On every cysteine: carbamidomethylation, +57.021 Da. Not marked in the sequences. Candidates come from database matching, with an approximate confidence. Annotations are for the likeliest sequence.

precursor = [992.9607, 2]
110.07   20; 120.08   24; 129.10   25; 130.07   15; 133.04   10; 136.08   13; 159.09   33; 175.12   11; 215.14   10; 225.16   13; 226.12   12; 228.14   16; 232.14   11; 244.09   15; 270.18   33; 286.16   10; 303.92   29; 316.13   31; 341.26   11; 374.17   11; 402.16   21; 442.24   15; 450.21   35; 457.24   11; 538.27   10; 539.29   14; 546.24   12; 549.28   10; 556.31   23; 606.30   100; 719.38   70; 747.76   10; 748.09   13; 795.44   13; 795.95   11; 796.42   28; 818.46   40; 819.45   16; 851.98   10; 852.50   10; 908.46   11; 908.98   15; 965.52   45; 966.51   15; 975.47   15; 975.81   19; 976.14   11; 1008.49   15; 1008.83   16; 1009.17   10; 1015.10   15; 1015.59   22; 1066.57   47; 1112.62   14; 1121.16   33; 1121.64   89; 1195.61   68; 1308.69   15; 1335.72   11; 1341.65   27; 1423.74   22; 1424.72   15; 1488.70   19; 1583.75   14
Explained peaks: [(175.12, "y1"), (232.14, "y2"), (450.21, "y3"), (549.28, "y4"), (606.30, "y5"), (719.38, "y6"), (818.46, "y7"), (965.52, "y8"), (1066.57, "y9"), (1195.61, "y10"), (1308.69, "y11"), (1423.74, "y12"), (1583.75, "y13"), (402.16, "b4"), (374.17, "a4"), (244.09, "int NE"), (270.18, "int VLG"), (120.08, "F immonium"), (133.04, "C(cam) immonium"), (159.09, "W immonium")]
Putative IDs:
- GTNECDIETFVLGVW[Dioxidation]GR, probability 90%
Modified residues: dioxidation on W15
Molecular formula: C85H129N23O30S
Theoretical neutral mass: 1983.8996 Da
Precursor error: +3.6 ppm
Backbone bonds with an ion: 13 of 16
Taxon: Mus musculus
Observed mass: 1983.907 Da
Order not shown by the fragments: G1-E4

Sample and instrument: Material from Mus musculus was analysed. Recorded for this sample: genotype: wild type; health: healthy. Proteins were cut into peptides with trypsin. Spectra were recorded on Q Exactive HF-X using HCD fragmentation.